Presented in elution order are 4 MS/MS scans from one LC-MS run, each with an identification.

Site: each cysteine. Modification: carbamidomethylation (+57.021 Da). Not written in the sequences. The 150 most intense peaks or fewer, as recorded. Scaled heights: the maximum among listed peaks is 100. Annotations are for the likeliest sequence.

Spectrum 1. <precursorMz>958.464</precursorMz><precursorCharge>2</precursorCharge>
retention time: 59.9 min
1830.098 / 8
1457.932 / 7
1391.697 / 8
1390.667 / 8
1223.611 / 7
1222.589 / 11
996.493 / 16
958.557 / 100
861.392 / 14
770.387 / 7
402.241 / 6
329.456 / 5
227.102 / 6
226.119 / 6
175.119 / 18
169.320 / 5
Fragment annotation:
- 175.119: y1
- 996.493: y12
- 1222.589: y14
- 1390.667: y16
- 770.387: y10
- 226.119: b3
- 227.102: int. PE
Match: GPAGAATPAPEPEGGAPGAAGGR, 90%
Mods: none; Theoretical neutral mass: 1914.9184 Da; Share of listed intensity explained: 31%; Protein: Uncharacterized protein (CHLRE_10g443150v5, A0A2K3DAM9); Protein's organism: Chlamydomonas reinhardtii; Observed mass: 1914.913 Da; Residues the ladder does not order: G1-A3, G4-T7, P8-A9, P10-E11, P12-E13, G14-G22

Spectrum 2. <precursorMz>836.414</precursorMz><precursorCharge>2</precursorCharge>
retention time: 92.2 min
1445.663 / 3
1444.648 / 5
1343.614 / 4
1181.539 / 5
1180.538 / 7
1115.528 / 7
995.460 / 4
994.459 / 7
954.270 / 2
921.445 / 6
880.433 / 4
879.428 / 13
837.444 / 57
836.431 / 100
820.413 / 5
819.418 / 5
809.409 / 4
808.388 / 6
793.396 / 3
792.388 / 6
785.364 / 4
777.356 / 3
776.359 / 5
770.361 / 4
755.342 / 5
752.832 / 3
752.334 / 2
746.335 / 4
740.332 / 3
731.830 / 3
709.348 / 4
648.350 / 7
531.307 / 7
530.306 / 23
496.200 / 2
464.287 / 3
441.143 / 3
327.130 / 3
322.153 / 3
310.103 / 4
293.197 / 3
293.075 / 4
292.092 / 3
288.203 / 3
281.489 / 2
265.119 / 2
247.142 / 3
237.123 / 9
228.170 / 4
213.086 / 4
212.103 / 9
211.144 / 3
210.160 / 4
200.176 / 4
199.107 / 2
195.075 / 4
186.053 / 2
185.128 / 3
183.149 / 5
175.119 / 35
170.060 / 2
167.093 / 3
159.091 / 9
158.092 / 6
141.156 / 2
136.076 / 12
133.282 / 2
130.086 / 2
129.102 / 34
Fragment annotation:
- 175.119: y1
- 530.306: y5
- 879.428: y8
- 136.076: imm. Y
- 237.123: int. TY-CO
- 159.091: imm. W
- 531.307: y5 M+1
- 994.459: y9
- 1180.538: y10
- 158.092: y1-NH3
- 808.388: y7
- 776.359: b6-NH3
- 1181.539: y10 M+1
- 1444.648: y12
- 880.433: y8 M+1
- 995.460: y9 M+1
- 210.160: b2-H2O
- 1343.614: y11
- 200.176: a2
- 228.170: b2
- 185.128: int. AI
- 288.203: y2
- 1445.663: y12 M+1
- 777.356: b6-NH3 M+1
- 211.144: b2-NH3
- 265.119: int. TY
Match: KVTYWDAYDGNAIR, 99%
Mods: none; Theoretical neutral mass: 1670.8053 Da; Share of listed intensity explained: 36%; Observed mass: 1670.813 Da; Residues the ladder does not order: K1-V2, Y8-D9, G10-A12

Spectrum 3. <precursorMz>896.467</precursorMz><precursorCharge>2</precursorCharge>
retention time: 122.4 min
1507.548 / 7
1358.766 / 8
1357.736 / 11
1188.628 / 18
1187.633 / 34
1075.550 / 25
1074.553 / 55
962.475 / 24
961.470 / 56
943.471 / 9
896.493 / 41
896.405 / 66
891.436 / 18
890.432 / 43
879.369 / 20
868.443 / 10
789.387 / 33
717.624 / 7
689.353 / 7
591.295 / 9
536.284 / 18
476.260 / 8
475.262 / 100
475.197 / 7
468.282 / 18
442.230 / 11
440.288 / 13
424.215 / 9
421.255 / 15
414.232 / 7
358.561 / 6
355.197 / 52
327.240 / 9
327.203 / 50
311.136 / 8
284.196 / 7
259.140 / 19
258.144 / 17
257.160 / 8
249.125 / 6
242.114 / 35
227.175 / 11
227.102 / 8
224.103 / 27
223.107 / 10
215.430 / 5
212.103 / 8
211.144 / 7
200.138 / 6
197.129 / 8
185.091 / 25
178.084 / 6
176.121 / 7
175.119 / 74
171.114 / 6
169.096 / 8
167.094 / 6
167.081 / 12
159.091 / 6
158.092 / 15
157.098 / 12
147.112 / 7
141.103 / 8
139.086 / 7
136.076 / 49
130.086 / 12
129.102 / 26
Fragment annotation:
- 475.262: y5
- 175.119: y1
- 961.470: y11
- 1074.553: y12
- 355.197: int. PSGL
- 136.076: imm. Y
- 890.432: y10
- 242.114: int. PSG
- 1187.633: y13
- 789.387: y9
- 224.103: int. PSG-H2O
- 129.102: int. GV-CO
- 1075.550: y12 M+1
- 185.091: int. SP
- 962.475: y11 M+1
- 1188.628: y13 M+1
- 468.282: int. PSGLL
- 891.436: y10 M+1
- 258.144: int. SGL
- 158.092: y1-NH3
- 167.081: int. SP-H2O
- 157.098: int. GV
- 227.175: int. LL
- 1357.736: y15
- 223.107: a2
- 257.160: y2-NH3
- 176.121: y1 M+1
- 284.196: int. GLL
- 171.114: int. GL
Match: YSPSGLLLATGAADGSGVR, 90%
Mods: none; Theoretical neutral mass: 1790.9163 Da; Share of listed intensity explained: 64%; Protein: Uncharacterized protein (CHLRE_06g305251v5, A0A2K3DR91); Protein's organism: Chlamydomonas reinhardtii; Observed mass: 1790.919 Da; Residues the ladder does not order: Y1-S4, G5-L6, G11-D14, G15-V18

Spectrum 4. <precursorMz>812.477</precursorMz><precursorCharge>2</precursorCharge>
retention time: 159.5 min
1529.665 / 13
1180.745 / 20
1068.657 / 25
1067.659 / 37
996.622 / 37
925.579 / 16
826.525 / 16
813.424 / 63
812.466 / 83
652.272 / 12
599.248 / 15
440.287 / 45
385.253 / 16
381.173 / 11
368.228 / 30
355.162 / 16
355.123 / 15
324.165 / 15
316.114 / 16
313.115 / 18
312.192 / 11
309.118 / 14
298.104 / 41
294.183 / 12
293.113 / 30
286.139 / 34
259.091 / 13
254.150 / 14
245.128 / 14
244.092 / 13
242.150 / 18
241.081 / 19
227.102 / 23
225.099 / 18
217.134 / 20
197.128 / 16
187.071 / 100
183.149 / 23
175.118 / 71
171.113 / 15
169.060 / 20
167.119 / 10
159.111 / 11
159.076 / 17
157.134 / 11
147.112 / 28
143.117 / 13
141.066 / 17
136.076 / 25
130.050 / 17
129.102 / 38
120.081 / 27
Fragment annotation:
- 175.118: y1
- 996.622: y9
- 1067.659: y10
- 286.139: b3
- 368.228: y3-NH3
- 1068.657: y10 M+1
- 1180.745: y11
- 242.150: int. AAV
- 826.525: y7
- 925.579: y8
- 385.253: y3
- 171.113: b2
- 143.117: a2
- 244.092: int. GDA
Match: LGDASLAAVNTLLPIR, 99%
Mods: none; Theoretical neutral mass: 1622.9356 Da; Share of listed intensity explained: 28%; Protein: EF-hand domain-containing protein (CHLRE_14g618750v5, A0A2K3CXT1); Protein's organism: Chlamydomonas reinhardtii; Observed mass: 1622.939 Da; Residues the ladder does not order: L1-G2, A4-S5, N10-L13, P14-I15

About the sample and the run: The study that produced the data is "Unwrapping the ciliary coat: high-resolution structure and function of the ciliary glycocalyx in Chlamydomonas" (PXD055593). Organism: Chlamydomonas reinhardtii. Isolated cilia lysed in Tris/SDS buffer with sonication, 60 µg protein digested with trypsin and desalted; nano-LC on a 50 cm C18 column, Q Exactive HF, in-source collision-induced dissociation MS/MS for N-glycopeptide identification. Protease for the digest: trypsin. Recorded with HCD fragmentation (instrument: Q Exactive HF).